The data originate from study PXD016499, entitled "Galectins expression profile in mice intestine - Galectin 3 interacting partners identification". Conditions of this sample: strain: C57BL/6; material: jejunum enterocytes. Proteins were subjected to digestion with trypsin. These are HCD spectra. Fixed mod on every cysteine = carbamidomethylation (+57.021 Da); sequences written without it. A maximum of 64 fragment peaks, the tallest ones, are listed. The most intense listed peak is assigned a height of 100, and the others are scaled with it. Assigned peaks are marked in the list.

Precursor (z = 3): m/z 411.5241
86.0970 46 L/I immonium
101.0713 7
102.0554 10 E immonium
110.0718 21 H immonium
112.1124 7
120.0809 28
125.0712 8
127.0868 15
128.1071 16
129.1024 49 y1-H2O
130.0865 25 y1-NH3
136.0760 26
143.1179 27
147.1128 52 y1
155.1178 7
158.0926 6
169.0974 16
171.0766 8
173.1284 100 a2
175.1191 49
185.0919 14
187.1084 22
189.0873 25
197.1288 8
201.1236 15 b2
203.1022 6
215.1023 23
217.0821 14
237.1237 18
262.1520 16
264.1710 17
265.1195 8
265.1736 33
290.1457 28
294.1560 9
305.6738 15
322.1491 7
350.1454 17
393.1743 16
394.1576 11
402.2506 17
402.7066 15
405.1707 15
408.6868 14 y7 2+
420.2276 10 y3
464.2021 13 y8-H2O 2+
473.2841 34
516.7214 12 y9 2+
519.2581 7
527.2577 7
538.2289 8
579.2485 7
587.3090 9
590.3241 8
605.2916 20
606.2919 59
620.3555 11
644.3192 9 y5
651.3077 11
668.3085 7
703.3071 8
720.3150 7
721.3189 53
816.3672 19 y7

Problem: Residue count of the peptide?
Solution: Residues: 11.

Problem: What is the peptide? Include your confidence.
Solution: SLSEGDSHCLK
Confidence: 99%
Lower-ranked matches: none found

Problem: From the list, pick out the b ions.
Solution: b2.